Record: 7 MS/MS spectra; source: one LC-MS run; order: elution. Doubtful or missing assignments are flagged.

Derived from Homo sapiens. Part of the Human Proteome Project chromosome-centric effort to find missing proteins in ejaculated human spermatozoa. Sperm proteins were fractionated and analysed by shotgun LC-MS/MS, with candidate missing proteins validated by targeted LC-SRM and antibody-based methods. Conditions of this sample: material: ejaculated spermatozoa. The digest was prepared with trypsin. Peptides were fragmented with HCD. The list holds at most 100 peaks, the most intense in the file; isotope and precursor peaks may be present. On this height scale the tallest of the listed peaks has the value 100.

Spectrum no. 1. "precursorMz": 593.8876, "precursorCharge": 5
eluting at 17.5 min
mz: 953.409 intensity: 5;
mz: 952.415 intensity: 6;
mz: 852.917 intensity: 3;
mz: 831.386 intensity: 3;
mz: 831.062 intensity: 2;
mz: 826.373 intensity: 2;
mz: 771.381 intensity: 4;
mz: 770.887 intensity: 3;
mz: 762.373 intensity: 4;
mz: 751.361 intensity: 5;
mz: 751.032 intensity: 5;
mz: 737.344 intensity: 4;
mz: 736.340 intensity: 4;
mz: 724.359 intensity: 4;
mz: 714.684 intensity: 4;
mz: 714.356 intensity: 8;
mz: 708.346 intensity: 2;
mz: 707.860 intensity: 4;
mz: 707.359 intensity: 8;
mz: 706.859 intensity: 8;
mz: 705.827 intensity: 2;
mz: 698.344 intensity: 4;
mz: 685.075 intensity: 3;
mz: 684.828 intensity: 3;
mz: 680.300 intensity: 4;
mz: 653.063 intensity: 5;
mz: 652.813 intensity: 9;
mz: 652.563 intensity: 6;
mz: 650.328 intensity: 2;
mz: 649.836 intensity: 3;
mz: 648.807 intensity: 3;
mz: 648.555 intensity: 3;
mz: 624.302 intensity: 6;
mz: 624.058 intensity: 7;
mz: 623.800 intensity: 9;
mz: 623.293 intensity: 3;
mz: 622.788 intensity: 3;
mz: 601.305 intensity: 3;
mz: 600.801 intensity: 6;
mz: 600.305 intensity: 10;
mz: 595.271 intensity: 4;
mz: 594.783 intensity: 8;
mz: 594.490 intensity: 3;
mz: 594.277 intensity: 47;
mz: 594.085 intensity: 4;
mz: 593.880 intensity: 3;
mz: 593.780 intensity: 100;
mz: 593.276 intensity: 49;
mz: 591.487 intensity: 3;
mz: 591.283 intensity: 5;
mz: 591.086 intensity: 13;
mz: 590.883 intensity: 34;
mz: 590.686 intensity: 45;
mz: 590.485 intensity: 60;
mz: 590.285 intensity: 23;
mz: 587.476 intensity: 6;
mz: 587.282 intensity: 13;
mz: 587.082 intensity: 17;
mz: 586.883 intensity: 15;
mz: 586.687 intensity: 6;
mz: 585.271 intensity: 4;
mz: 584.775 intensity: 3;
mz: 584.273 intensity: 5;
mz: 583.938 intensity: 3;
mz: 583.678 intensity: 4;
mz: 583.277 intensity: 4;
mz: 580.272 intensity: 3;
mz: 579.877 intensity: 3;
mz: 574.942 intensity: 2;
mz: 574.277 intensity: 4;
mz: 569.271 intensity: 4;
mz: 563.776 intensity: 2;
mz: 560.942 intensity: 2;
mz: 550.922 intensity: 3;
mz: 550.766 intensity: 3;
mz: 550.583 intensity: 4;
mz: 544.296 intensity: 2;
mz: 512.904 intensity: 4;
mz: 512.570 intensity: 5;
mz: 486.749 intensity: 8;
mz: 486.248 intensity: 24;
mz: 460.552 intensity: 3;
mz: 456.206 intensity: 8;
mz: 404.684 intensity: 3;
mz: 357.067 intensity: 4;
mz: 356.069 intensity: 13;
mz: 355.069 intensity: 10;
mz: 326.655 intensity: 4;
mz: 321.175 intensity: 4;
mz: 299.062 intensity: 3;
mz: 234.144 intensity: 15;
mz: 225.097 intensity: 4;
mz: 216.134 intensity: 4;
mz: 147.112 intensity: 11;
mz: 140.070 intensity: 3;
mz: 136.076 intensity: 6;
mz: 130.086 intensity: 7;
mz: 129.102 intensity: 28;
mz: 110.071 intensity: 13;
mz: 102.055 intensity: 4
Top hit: ETKN[Deamidated]SHQNKGHYQNVVEVREEHSSK
Match probability: 50%
Next best: ETKNSHQNKGHYQ[Deamidated]NVVEVREEHSSK, probability 30%; ETKNSHQNKGHYQN[Deamidated]VVEVREEHSSK, probability 15%
The peaks do not settle the modification site.
Labelled peaks (top candidate): p-NH3^5 590.485, p-NH3^5 M+1 590.686, p-NH3^5 M+2 590.883, y1-H2O 129.102, y8++ 486.248, p-H2O^5 590.285, y2 234.144, imm H 110.071, y5 587.282, p-NH3^5 M+3 591.086, y1 147.112, y10++ 600.305, y12++ M+1 707.359, y12++ 706.859, y8++ M+1 486.749, b4-H2O 456.206, y1-NH3 130.086, imm Y 136.076, y10++ M+1 600.801, a1 102.055, y13-NH3++ 762.373, b6-H2O 680.300, y12++ M+2 707.860, y12-NH3++ 698.344, y3 321.175, y2-H2O 216.134, y5-H2O 569.271, y11++ 649.836, y10++ M+2 601.305, b7-H2O++ 404.684, b11-H2O++ M+1 623.293, y13++ 770.887, b11-H2O++ 622.788, y9++ 550.766, b7 826.373

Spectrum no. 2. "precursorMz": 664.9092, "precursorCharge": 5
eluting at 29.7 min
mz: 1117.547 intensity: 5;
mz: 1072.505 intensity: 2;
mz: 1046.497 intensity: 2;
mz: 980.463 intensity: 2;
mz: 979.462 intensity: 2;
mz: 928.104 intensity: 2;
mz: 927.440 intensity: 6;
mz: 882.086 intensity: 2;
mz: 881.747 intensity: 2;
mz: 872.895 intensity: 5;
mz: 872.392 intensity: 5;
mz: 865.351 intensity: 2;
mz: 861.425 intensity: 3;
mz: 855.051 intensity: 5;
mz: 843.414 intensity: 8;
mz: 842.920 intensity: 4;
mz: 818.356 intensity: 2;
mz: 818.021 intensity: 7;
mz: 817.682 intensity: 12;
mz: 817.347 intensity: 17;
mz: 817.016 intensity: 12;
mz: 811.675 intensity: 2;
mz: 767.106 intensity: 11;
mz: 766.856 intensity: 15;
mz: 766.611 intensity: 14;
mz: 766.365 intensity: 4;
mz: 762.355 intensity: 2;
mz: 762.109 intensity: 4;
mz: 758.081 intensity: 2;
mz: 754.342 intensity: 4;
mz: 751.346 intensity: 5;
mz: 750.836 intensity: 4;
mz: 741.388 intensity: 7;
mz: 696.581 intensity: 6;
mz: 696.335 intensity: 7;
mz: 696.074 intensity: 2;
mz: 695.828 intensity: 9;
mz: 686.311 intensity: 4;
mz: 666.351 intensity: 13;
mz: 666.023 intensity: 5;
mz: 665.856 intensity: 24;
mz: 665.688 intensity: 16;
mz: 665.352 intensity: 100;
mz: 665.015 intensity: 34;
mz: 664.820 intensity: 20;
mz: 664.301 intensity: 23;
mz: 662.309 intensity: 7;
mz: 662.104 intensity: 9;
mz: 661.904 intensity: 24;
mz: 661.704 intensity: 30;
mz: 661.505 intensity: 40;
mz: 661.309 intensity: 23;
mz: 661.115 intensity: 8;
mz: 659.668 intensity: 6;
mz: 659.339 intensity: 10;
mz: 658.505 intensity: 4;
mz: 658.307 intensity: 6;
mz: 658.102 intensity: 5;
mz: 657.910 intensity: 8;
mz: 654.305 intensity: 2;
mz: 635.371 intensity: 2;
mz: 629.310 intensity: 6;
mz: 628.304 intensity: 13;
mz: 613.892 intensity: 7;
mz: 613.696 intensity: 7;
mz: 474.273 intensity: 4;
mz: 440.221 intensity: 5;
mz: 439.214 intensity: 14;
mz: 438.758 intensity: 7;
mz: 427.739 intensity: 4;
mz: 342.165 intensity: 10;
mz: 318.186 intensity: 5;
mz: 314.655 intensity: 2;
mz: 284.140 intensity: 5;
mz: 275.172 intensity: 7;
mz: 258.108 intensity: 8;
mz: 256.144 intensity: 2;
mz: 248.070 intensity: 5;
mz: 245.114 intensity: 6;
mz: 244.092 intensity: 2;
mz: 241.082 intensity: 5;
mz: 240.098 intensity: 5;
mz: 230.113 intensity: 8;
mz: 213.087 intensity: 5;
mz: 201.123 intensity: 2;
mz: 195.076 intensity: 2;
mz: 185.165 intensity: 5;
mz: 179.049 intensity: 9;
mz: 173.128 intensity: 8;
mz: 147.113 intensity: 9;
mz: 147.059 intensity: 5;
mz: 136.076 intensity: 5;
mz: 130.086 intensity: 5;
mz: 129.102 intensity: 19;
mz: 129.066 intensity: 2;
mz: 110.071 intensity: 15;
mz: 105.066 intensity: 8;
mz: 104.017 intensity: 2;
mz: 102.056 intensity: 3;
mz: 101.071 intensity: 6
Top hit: QEPWHGENAKGESGQSTN[Deamidated]REQDLLSHEQK
Match probability: 40%
Next best: QEPWHGENAKGESGQSTNREQ[Deamidated]DLLSHEQK, probability 35%; QEPWHGENAKGESGQ[Deamidated]STNREQDLLSHEQK, probability 20%
The peaks do not settle the modification site.
Labelled peaks (top candidate): p-NH3^5 661.505, p-NH3^5 M+1 661.704, p-NH3^5 M+2 661.904, p-H2O^5 661.309, y1-H2O 129.102, imm H 110.071, y5 628.304, y1 147.113, p-NH3^5 M+3 662.104, y14++ 843.414, a2 230.113, b2 258.108, y6 741.388, y2 275.172, y5 M+1 629.310, y25+++ 927.440, a1 101.071, y1-NH3 130.086, b2-H2O 240.098, b2-NH3 241.082, b14++ 754.342, y7++ 427.739, imm E 102.056, y5++ 314.655, y24+++ M+1 882.086, y19++ 1072.505, y17++ 979.462, y24+++ 881.747

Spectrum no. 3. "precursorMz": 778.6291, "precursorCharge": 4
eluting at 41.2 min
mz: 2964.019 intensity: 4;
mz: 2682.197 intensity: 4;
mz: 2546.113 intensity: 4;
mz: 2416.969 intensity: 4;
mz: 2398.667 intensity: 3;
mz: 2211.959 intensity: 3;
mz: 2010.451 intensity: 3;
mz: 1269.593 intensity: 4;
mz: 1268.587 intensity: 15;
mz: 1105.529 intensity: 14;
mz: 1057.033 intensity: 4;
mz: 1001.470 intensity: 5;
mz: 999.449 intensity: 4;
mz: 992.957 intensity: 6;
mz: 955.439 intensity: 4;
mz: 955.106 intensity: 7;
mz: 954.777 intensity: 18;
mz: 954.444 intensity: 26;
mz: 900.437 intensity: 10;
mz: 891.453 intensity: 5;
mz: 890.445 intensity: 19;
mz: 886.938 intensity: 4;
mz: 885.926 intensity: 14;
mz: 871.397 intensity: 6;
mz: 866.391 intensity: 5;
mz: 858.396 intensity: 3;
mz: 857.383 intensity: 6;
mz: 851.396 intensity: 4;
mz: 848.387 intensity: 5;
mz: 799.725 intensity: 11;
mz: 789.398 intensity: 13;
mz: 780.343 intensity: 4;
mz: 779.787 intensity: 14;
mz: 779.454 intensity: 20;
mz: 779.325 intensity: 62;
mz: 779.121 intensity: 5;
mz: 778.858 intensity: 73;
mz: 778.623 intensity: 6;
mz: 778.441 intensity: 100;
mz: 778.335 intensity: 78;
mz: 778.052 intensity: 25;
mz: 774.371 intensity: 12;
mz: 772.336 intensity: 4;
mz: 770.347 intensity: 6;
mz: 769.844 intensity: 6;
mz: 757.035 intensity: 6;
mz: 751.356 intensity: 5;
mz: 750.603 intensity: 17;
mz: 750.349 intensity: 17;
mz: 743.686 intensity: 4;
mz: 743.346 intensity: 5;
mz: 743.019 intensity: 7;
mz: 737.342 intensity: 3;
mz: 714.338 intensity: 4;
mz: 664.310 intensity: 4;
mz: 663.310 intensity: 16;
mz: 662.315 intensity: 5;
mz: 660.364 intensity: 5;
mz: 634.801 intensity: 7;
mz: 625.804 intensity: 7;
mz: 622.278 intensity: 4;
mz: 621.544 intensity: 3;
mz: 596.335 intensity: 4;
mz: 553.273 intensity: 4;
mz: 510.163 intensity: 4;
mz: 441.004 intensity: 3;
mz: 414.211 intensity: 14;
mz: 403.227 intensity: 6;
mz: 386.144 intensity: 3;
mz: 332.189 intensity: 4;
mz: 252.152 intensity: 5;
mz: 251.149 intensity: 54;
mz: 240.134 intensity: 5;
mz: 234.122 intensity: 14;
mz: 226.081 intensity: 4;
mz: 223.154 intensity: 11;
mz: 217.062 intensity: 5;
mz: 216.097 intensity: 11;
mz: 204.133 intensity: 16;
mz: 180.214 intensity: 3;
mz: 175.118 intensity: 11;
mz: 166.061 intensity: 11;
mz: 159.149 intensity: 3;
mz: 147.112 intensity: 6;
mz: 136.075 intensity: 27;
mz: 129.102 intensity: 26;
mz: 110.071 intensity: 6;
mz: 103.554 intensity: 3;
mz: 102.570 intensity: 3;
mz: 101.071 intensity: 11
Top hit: LHYGEN[Deamidated]GVQKDVSQSSIYSQTEEKAQGK
Match probability: 95%
Labelled peaks: b2 251.149, imm Y 136.075, y1-H2O 129.102, y26+++ 954.444, y8 890.445, y26+++ M+1 954.777, y27++++ 750.349, y27++++ M+1 750.603, y2 204.133, y11 1268.587, b3 414.211, y10 1105.529, y16++ 885.926, y7 789.398, p-NH3++++ 774.371, a2 223.154, internal SQ 216.097, y22+++ 799.725, imm Q 101.071, y11++ 634.801, y11-H2O++ 625.804, y26+++ M+2 955.106, imm H 110.071, p++++ 778.623, y1 147.112, b8 871.397, b16-NH3++ 857.383, y18++ 992.957, y4 403.227, y9-NH3 1001.470, y6 660.364, y18+++ 662.315, y8 M+1 891.453, b2 M+1 252.152, y26+++ M+3 955.439, y10++ 553.273, y11 M+1 1269.593, b7 772.336, b9 999.449, y3 332.189, y19++ 1057.033, y2++ 102.570

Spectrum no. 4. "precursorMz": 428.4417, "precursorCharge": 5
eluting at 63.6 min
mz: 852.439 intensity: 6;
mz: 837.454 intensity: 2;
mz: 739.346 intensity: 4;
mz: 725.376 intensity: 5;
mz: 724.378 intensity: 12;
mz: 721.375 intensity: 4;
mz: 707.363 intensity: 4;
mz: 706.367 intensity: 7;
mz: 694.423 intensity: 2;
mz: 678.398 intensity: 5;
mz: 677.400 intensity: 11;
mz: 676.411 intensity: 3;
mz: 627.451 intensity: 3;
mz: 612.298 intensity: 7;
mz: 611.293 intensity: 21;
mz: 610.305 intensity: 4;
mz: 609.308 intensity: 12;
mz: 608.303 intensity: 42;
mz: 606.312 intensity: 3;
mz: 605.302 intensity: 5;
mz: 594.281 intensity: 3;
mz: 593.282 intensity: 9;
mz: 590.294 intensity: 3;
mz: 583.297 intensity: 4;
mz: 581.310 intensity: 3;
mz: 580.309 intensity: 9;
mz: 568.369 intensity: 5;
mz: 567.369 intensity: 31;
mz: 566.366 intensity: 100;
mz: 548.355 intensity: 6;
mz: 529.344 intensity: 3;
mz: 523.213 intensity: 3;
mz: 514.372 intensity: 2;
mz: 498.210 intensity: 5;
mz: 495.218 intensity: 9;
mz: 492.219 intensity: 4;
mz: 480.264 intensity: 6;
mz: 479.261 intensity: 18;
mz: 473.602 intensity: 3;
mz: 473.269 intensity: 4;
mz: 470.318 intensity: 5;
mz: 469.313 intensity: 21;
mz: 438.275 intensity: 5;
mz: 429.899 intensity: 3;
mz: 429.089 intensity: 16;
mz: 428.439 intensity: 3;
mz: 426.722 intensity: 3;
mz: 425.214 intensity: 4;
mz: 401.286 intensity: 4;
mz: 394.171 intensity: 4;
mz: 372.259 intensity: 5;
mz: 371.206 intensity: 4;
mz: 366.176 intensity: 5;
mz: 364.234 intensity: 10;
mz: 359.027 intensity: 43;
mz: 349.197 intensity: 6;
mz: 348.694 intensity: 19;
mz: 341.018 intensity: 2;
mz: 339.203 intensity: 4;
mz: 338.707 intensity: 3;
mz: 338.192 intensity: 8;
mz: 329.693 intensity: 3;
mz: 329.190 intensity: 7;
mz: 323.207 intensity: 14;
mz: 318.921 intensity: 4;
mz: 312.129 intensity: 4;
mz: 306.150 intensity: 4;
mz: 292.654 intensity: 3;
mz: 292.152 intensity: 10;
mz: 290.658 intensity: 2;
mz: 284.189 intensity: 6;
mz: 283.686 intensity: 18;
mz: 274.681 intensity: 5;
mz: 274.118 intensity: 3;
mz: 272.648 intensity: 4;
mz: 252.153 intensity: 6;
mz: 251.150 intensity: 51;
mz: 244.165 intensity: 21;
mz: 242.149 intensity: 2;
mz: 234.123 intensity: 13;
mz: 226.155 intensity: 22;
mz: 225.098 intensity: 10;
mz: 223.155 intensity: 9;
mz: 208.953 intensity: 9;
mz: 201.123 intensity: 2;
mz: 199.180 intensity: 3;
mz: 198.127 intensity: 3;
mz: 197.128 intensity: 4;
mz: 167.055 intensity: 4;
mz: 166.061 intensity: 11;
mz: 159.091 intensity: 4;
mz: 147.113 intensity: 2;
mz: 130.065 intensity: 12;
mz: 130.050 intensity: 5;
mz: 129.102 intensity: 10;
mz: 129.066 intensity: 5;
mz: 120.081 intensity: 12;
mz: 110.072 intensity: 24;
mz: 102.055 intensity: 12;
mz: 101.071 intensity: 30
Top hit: LHIDEILSHSWLQPPKPK
Match probability: 99%
Labelled peaks: y5 566.366, b2 251.150, b5 608.303, y5 M+1 567.369, imm Q 101.071, imm H 110.072, y2-H2O 226.155, y2 244.165, y4 469.313, y5++ 283.686, b4 479.261, internal PPK 323.207, imm E 102.055, b5 M+1 609.308, y6-NH3 677.400, b3 364.234, internal SH 225.098, y1-H2O 129.102, internal HIDE 495.218, a2 223.155, a5 580.309, b4 M+1 480.264, b2 M+1 252.153, y5++ M+1 284.189, internal HID 366.176, y4 M+1 470.318, internal SHSW 498.210, y3 372.259, y5 M+2 568.369, y6-NH3 M+1 678.398, y6-NH3++ 339.203, y12+++ 473.269, internal LSHS 425.214, b5 M+2 610.305, imm W 159.091, internal SHS 312.129, internal SW 274.118, a5 M+1 581.310, y12+++ M+1 473.602, p^5 428.439, b5-H2O 590.294, y1 147.113, y6 694.423, internal LQ 242.149, internal LS 201.123

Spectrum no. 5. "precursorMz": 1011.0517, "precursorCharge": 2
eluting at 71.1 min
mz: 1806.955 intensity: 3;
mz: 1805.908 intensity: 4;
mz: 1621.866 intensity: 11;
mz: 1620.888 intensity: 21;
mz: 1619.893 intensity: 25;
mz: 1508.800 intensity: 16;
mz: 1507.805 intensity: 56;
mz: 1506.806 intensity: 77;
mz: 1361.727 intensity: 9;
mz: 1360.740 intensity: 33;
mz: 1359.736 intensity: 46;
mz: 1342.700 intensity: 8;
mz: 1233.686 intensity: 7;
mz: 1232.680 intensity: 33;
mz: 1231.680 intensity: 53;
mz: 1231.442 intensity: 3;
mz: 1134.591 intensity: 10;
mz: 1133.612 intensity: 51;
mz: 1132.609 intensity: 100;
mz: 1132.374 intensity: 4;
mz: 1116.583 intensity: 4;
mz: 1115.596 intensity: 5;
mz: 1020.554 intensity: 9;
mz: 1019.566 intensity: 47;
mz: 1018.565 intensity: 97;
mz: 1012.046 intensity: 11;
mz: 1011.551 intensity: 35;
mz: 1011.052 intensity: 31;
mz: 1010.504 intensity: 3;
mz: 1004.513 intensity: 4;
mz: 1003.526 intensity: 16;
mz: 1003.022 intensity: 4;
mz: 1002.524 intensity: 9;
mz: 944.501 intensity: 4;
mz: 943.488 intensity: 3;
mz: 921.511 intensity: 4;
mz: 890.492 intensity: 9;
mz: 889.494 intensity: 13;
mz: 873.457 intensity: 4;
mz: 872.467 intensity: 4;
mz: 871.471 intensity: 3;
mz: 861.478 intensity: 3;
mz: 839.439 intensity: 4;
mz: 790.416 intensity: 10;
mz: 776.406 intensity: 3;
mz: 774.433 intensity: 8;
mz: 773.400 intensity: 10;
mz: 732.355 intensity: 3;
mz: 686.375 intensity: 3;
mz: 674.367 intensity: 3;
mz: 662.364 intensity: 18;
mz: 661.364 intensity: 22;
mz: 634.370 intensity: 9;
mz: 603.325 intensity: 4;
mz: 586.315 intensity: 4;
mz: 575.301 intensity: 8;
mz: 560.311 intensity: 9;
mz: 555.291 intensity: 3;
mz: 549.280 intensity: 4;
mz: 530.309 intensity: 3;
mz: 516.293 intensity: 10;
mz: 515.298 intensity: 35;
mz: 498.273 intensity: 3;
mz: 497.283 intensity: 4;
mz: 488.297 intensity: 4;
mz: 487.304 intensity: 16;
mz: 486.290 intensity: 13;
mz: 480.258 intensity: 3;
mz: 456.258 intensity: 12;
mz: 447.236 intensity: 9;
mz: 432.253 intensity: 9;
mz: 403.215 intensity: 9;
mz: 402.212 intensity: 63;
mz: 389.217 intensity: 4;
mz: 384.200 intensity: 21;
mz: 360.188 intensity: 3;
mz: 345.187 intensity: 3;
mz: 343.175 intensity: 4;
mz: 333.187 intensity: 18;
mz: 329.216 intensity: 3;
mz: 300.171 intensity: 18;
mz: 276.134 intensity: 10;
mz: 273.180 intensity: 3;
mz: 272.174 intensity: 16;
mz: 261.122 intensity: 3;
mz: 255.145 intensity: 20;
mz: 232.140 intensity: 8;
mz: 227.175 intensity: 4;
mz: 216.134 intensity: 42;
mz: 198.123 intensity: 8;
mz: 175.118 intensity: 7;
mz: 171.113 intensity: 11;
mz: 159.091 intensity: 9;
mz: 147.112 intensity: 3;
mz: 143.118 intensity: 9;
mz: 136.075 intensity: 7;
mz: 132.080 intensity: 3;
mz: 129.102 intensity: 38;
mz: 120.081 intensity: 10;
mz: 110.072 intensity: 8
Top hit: SKWIFQVNPFLTQVTGR
Match probability: 99%
Labelled peaks: y10 1132.609, y9 1018.565, y13 1506.806, b3 402.212, y13 M+1 1507.805, y11 1231.680, y10 M+1 1133.612, y9 M+1 1019.566, y12 1359.736, b2 216.134, p++ M+1 1011.551, b4 515.298, y11 M+1 1232.680, y12 M+1 1360.740, p++ 1011.052, y14 1619.893, y6 661.364, y14 M+1 1620.888, b3-H2O 384.200, y3 333.187, internal WI 300.171, y6 M+1 662.364, b8 1003.526, a4 487.304, y13 M+2 1508.800, internal WI-CO 272.174, b7 889.494, p++ M+2 1012.046, imm F 120.081, b6 790.416, internal FQ 276.134, b6-NH3 773.400, imm W 159.091, b7 M+1 890.492, y5 560.311, internal WIF 447.236, y4 432.253, p-NH3++ 1002.524, b3 M+1 403.215, b2-H2O 198.123, y7 774.433, y2 232.140, y12-NH3 1342.700, y11 M+2 1233.686, y1 175.118, y10-NH3 1115.596, internal IFQ 389.217, b7-NH3 872.467, y8 921.511, p-NH3++ M+1 1003.022, b4-H2O 497.283, b4-NH3 498.273, b7-H2O 871.471, internal WI-CO M+1 273.180

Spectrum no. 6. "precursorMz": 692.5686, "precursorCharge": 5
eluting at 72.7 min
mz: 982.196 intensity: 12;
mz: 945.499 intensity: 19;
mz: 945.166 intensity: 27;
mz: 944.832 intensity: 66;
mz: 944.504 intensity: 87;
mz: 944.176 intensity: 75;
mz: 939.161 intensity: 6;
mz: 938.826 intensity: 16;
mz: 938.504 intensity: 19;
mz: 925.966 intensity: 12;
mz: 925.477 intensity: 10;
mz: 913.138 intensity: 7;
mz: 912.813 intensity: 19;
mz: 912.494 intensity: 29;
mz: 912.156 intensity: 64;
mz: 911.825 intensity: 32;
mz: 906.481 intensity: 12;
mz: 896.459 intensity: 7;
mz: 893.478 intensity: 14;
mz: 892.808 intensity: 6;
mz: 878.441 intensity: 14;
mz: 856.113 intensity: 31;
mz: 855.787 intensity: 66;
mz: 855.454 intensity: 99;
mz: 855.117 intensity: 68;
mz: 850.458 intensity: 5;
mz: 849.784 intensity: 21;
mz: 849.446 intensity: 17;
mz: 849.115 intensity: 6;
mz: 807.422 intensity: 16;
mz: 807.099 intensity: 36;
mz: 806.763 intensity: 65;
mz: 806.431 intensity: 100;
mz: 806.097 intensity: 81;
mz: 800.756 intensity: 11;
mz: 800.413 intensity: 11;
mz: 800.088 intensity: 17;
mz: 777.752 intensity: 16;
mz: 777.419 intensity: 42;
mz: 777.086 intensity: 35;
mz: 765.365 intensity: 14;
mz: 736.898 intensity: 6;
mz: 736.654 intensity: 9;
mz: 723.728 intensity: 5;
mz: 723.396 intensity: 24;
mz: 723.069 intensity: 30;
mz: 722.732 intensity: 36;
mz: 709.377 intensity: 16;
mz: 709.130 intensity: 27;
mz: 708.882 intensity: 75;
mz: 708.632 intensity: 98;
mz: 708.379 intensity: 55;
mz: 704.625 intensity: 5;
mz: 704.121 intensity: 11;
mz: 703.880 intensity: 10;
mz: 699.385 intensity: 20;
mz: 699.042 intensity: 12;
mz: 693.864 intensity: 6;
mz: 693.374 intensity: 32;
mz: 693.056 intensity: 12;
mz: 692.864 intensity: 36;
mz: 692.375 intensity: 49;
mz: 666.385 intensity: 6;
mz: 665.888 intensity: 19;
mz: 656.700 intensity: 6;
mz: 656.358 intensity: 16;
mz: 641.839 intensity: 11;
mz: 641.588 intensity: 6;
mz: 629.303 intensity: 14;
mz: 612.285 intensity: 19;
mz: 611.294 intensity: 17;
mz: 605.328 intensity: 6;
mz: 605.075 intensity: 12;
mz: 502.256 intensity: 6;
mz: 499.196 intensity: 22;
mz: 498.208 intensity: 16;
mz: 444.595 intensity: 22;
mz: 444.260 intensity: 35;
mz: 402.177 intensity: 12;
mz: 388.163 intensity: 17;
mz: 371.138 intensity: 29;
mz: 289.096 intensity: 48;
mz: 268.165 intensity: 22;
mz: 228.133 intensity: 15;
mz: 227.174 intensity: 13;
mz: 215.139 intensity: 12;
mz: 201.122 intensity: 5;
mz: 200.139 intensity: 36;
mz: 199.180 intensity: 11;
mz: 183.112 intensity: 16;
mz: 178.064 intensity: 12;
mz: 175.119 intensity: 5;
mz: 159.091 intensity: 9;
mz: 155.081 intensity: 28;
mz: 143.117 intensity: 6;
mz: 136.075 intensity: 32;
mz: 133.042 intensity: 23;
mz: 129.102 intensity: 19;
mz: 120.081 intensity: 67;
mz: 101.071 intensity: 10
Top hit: QVC[Carbamidomethyl]QLPGLFSYAQHIASIDGRRGLFTGLTPR
Match probability: 90%
Labelled peaks: y22+++ M+1 806.431, y23+++ M+1 855.454, y26+++ M+1 944.504, y22+++ 806.097, y26+++ 944.176, y23+++ 855.117, imm F 120.081, y26+++ M+2 944.832, y23+++ M+2 855.787, y22+++ M+2 806.763, y25+++ M+1 912.156, internal C[Carbamidomethyl]Q 289.096, y21+++ M+1 777.419, y22+++ M+3 807.099, y20+++ 722.732, a2 200.139, y12+++ 444.260, y21+++ 777.086, imm Y 136.075, y25+++ 911.825, y20+++ M+1 723.069, b3-NH3 371.138, y25+++ M+2 912.494, internal PG 155.081, y26+++ M+3 945.166, imm C(cam) 133.042, y12+++ M+1 444.595, b4-NH3 499.196, internal LPG 268.165, b5-NH3 612.285, y12++ 665.888, b5-H2O 611.294, b3 388.163, y21+++ M+2 777.752, y18+++ 656.358, internal SI-H2O 183.112, b4-H2O 498.208, b2 228.133, b5 629.303, b8-H2O 878.441, b7-H2O 765.365, y19+++ 699.042, internal LT 215.139, internal C[Carbamidomethyl]QL 402.177, a1 101.071, b8 896.459, y24+++ 892.808, y12++ M+1 666.385, internal SI 201.122, y1 175.119

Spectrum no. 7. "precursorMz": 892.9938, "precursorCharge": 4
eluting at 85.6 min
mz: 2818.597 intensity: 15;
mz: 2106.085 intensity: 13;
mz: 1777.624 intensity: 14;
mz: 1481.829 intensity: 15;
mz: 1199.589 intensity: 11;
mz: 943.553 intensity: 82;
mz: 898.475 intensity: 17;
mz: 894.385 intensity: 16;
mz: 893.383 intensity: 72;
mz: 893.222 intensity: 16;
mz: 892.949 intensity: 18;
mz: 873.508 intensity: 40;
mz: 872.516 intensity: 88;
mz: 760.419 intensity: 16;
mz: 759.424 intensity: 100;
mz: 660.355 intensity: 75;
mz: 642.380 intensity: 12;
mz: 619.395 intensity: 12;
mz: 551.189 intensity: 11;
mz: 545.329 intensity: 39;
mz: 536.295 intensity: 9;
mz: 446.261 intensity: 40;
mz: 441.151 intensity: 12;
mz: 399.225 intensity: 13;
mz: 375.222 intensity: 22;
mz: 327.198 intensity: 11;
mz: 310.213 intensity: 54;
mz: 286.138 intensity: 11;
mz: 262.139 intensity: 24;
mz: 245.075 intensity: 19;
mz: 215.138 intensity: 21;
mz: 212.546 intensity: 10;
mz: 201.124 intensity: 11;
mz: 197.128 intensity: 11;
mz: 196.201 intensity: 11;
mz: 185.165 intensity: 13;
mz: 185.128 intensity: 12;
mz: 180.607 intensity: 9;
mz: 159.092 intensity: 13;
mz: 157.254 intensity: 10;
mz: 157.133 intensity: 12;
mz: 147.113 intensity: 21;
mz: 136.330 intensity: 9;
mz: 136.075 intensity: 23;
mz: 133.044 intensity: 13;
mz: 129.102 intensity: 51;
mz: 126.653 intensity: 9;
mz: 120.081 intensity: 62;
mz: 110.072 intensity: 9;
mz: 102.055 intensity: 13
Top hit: ITIVGTGAVGMAC[Carbamidomethyl]AISILLKDLADELALVDVALDK
Match probability: 90%
Labelled peaks: y7 759.424, y8 872.516, y9 943.553, y6 660.355, b3-H2O 310.213, y1-H2O 129.102, y4 446.261, y5 545.329, y2 262.139, y3 375.222, b2 215.138, y1 147.113, internal DE 245.075, internal ALVD 399.225, imm C(cam) 133.044, imm E 102.055, internal AI 185.128, b7 642.380, internal AI-CO 157.133, b2-H2O 197.128, internal DVA 286.138, internal IS 201.124